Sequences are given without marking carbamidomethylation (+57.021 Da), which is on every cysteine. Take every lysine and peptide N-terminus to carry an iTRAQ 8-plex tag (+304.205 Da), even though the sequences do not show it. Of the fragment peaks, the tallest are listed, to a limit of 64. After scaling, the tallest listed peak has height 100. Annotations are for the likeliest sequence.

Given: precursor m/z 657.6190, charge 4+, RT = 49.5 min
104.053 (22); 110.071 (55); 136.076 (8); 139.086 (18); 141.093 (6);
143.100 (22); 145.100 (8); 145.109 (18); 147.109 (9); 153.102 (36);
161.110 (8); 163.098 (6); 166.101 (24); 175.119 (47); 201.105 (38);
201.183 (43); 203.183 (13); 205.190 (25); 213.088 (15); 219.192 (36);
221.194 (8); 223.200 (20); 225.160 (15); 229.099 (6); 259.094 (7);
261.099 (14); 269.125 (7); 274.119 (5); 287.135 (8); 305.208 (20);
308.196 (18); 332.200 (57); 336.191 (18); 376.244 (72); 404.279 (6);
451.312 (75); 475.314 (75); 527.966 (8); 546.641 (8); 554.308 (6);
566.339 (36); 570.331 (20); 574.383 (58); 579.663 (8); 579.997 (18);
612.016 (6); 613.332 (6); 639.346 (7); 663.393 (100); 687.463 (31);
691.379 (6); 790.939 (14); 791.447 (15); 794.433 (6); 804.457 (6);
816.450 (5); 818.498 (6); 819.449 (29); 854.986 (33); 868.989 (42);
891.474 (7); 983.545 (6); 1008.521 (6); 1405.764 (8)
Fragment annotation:
451.312	y1
566.339	y2
663.393	y3
332.200	y3 2+
794.433	y4
891.474	y5
376.244	b1
475.314	b2
574.383	b3
687.463	b4
818.498	b5
790.939	b12 2+
819.449	b13 2+
546.641	b13 3+
868.989	b14 2+
579.663	b14 3+
612.016	b15 3+
201.105	PM-CO internal
229.099	PM internal
104.053	imm M
110.071	imm H
305.208	tag ion
791.447	b12 2+ isotope
Suggested sequence: AVVLMSHLGRPDGVPMPDK (0.99)
Elemental formula: C102[13C]14H195N31[15N]2O31S2
Precursor error: -3.0 ppm
Explained intensity: 56%
Cleavages seen: 12 of 18
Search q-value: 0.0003
Observed mass: 2626.447 Da
Residues the ladder does not order: S6-D12

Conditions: Peptides were produced with trypsin as the protease. The experiment used Q Exactive as its mass spectrometer.